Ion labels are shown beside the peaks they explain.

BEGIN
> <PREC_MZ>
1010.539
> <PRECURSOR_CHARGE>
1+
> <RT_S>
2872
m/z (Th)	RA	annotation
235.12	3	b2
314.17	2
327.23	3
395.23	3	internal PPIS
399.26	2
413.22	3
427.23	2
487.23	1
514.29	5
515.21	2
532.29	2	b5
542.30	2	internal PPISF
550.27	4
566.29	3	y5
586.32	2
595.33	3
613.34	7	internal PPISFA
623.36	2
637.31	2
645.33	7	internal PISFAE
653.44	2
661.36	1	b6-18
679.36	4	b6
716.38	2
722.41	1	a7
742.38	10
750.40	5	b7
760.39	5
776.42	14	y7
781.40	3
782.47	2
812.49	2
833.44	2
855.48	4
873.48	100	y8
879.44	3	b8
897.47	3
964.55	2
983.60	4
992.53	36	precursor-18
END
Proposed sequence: HPPISFAEL
ID confidence: very strong, 99%
Mods: none; Calculated mass: 1009.5233 Da; Explained intensity: 72%; Cleavages seen: 7 of 8; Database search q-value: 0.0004; Organism: Homo sapiens

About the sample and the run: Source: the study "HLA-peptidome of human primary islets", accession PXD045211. Sample origin: Homo sapiens. The study asks how interferon-alpha changes the HLA class I peptide repertoire presented by pancreatic beta cells, relevant to type 1 diabetes. This dataset holds the validation arm: HLA-I-bound peptides eluted from untreated primary human islet preparations from two non-diabetic donors, each injected twice. The workflow contained no protease digestion step. The spectra were recorded on timsTOF SCP.